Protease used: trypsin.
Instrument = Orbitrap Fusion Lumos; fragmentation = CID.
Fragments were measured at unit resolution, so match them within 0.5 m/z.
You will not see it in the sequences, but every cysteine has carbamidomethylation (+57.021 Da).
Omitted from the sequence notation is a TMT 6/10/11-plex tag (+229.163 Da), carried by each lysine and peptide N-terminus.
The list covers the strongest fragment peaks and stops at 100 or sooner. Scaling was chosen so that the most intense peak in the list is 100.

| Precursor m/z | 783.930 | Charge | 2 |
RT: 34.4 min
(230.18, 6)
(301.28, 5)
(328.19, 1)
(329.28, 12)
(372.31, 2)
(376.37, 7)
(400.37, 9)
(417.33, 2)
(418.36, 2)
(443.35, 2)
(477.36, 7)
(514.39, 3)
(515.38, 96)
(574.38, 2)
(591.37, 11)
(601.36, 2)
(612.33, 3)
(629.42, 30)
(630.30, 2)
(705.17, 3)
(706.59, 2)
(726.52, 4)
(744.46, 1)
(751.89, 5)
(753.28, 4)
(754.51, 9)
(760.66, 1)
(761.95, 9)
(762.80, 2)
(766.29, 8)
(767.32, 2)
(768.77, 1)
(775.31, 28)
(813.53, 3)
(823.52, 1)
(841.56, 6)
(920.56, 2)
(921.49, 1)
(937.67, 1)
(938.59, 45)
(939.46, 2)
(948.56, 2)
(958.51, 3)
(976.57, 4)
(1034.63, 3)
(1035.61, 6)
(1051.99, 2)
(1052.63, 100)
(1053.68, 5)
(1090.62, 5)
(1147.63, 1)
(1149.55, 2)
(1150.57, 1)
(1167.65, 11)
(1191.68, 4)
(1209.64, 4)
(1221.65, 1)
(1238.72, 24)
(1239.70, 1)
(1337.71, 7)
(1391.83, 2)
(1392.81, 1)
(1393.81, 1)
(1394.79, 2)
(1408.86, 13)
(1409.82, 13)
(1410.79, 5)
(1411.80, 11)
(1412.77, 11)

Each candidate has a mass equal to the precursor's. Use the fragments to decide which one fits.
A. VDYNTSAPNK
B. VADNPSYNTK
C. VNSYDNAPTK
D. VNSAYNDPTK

Candidate B. b and y ions with a match: 4 for A, 18 for B, 8 for C and 9 for D.

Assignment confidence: almost certain, 99%
Identified fragments:
301.28 → a1
329.28 → b1
376.37 → y1
400.37 → b2
477.36 → y2
515.38 → b3
591.37 → y3
612.33 → b4-NH3
629.42 → b4
630.30 → b4 M+1
726.52 → b5
754.51 → y4
775.31 → prec-H2O++
813.53 → b6
841.56 → y5
938.59 → y6
939.46 → y6 M+1
958.51 → b7-H2O
976.57 → b7
1034.63 → y7-H2O
1035.61 → y7-NH3
1052.63 → y7
1053.68 → y7 M+1
1090.62 → b8
1167.65 → y8
1191.68 → b9
1238.72 → y9
1239.70 → y9 M+1